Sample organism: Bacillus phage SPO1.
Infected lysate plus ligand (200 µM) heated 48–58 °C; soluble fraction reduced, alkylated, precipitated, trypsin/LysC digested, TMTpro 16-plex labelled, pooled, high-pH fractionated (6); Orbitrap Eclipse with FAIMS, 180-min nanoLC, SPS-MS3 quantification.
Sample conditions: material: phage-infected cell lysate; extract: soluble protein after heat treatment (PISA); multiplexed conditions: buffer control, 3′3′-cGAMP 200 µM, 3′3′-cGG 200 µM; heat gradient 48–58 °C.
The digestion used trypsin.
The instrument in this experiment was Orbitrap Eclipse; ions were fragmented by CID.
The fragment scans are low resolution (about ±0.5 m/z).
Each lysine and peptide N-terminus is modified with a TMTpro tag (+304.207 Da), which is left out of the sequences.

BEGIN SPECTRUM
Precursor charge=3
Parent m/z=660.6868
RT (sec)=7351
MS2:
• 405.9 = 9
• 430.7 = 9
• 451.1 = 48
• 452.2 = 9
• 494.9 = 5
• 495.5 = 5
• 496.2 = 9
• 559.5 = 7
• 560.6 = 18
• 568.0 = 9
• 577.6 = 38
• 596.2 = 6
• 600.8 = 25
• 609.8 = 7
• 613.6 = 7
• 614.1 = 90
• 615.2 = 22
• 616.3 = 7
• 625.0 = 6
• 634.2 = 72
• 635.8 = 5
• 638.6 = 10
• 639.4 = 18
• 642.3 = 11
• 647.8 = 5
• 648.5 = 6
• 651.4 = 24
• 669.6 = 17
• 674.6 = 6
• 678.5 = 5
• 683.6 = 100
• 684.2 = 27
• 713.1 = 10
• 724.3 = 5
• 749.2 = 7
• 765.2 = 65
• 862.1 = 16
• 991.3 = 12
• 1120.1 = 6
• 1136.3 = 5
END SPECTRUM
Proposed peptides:
#1 DDLTLEEM(ox)VYK (confidence 0.99)
Mods: oxidation on M8
Molecular formula: C75[13C]14H144N14[15N]4O29S
Error: -1.6 ppm
Matched intensity: 62%
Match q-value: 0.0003
Measured neutral mass: 1979.039 Da
Annotation:
683.6  b9²⁺
614.1  y2
634.2  b8²⁺
765.2  b10²⁺
451.1  y1
615.2  y2+i
560.6  b7²⁺
991.3  b6
452.2  y1+i
430.7  y4²⁺
496.2  b6²⁺
749.2  b4
559.5  y6²⁺
596.2  y2-H2O
674.6  b9-H2O²⁺